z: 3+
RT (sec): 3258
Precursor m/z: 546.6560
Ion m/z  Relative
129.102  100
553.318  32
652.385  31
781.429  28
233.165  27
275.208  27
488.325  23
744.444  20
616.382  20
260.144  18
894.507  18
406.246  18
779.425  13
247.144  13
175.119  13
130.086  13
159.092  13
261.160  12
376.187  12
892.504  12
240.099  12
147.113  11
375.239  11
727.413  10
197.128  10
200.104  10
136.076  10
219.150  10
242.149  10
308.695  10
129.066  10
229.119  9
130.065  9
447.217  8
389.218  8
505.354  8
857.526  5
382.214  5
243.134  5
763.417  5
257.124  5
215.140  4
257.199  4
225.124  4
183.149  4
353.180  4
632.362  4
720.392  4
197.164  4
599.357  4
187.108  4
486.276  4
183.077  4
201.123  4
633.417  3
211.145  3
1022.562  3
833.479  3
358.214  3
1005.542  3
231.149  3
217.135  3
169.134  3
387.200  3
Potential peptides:
#1 KVFLQQLEVFMKK - 0.99
PTMs: none
Precursor error: +5.3 ppm
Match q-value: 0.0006
Protein match: Betaine--homocysteine S-methyltransferase 1 (BHMT, Q93088)
Organism: Homo sapiens
Residues whose order the peaks leave open: K1-F3
Matched peaks: [(147.113, "y1"), (275.208, "y2"), (406.246, "y3"), (553.318, "y4"), (652.385, "y5"), (781.429, "y6"), (894.507, "y7"), (1022.562, "y8"), (632.362, "y10++"), (375.239, "b3"), (488.325, "b4"), (616.382, "b5"), (308.695, "b5++"), (744.444, "b6"), (857.526, "b7"), (129.102, "y1-H2O"), (130.086, "y1-NH3"), (257.199, "y2-H2O"), (389.218, "y3-NH3"), (763.417, "y6-H2O"), (382.214, "y6-H2O++"), (1005.542, "y8-NH3"), (211.145, "b2-NH3"), (358.214, "b3-NH3"), (599.357, "b5-NH3"), (727.413, "b6-NH3"), (201.123, "int EV-CO"), (215.140, "int LE-CO"), (219.150, "int VF-CO"), (225.124, "int LE-H2O"), (229.119, "int EV"), (233.165, "int FL-CO"), (242.149, "int LQ"), (243.134, "int LE"), (247.144, "int VF"), (257.124, "int QQ"), (260.144, "int MK"), (261.160, "int FL"), (376.187, "int EVF")]

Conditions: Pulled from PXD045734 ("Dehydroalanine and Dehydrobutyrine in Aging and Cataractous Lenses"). This one is from Homo sapiens. Recorded for this sample: material: lens fiber cells; extract: urea-insoluble fraction; lens region: inner nucleus. Digest: trypsin. Tandem mass spectra were obtained on Q Exactive by means of HCD fragmentation.